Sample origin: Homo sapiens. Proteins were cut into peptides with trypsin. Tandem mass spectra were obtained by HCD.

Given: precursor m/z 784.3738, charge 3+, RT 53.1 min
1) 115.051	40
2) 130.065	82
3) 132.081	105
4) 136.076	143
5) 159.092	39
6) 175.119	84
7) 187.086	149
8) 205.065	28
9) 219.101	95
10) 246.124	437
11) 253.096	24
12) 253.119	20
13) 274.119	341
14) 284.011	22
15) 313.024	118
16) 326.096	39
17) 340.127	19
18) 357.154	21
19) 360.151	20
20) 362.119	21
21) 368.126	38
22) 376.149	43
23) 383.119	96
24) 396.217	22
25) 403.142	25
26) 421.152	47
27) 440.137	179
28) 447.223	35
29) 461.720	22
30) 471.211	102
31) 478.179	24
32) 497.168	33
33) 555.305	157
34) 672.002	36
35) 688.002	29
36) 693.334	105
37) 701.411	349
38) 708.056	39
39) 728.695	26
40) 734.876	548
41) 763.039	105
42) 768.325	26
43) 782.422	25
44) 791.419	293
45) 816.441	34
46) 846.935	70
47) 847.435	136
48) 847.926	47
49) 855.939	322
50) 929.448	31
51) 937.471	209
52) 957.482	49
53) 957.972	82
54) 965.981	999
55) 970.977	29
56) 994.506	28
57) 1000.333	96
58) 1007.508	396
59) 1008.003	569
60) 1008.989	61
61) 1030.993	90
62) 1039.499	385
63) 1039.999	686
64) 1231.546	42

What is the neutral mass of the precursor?
Neutral mass = 3 × (m/z − 1.00728) = 2350.100 Da.

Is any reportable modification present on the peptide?
Yes. Modification list: oxidation on M3.

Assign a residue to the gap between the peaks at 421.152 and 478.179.
Peak-to-peak difference 57.027; matches glycine (G), residue mass 57.021.

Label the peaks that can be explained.
136.076: imm. Y, 159.092: imm. W, 175.119: y1, 205.065: int(M(ox)G), 246.124: a2, 253.096: int(HD), 274.119: b2, 357.154: b3-CH4SO, 368.126: int(M(ox)GY), 403.142: b3-H2O, 421.152: b3, 478.179: b4, 497.168: int(M(ox)GYE), 555.305: y8²⁺, 693.334: y16³⁺, 701.411: y5, 734.876: y11²⁺, 763.039: precursor-CH4SO³⁺, 782.422: y12-H2O²⁺, 791.419: y12²⁺, 816.441: y6, 846.935: y13-H2O²⁺, 847.435: y13-NH3²⁺, 855.939: y13²⁺, 937.471: y14²⁺, 965.981: y15²⁺, 1007.508: y16-CH4SO²⁺, 1008.003: y16-CH4SO²⁺+i, 1030.993: y16-NH3²⁺, 1039.499: y16²⁺, 1039.999: y16²⁺+i

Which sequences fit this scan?
SWM(ox)GYELPFDRHDWIINR
Probability correct: 99%